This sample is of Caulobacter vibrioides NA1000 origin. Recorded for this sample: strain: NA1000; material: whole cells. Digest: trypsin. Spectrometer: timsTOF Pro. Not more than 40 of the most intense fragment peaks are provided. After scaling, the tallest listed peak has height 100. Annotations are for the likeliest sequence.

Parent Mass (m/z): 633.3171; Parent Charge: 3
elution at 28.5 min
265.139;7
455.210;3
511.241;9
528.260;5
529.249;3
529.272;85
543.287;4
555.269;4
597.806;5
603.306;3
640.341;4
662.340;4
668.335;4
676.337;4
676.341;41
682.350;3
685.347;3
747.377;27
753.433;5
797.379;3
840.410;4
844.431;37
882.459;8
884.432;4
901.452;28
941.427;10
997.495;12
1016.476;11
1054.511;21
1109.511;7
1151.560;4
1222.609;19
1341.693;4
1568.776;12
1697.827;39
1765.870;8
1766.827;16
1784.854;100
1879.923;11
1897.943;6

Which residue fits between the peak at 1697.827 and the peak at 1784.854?
The step is 87.027; serine (S) has residue mass 87.032 and matches it.

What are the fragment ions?
529.272 -> y4, 265.139 -> y4++, 676.341 -> y5 +F, 747.377 -> y6 +A, 844.431 -> y7 +P, 901.452 -> y8 +G, 1016.476 -> y9 +D, 1568.776 -> y14, 1697.827 -> y15 +E, 1784.854 -> y16 +S, 543.287 -> b5, 640.341 -> b6 +P, 753.433 -> b7 +I, 882.459 -> b8 +E, 997.495 -> b9 +D, 1054.511 -> b10 +G, 1151.560 -> b11 +P, 1222.609 -> b12 +A, 685.347 -> b13++ +F, 884.432 -> y8-NH3, 840.410 -> y15-H2O++, 1766.827 -> y16-H2O, 676.337 -> b13-H2O++, 1897.943 -> prec, 455.210 -> internal PIED

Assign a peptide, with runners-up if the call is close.
  ISEGRPIEDGPAFPQER - 99%

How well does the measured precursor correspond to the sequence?
m/z calculated: 633.3183. Resulting error: -1.9 ppm.

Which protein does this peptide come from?
3-mercaptopyruvate sulfurtransferase (CCNA_01492, A0A0H3C879), residues 128 to 144.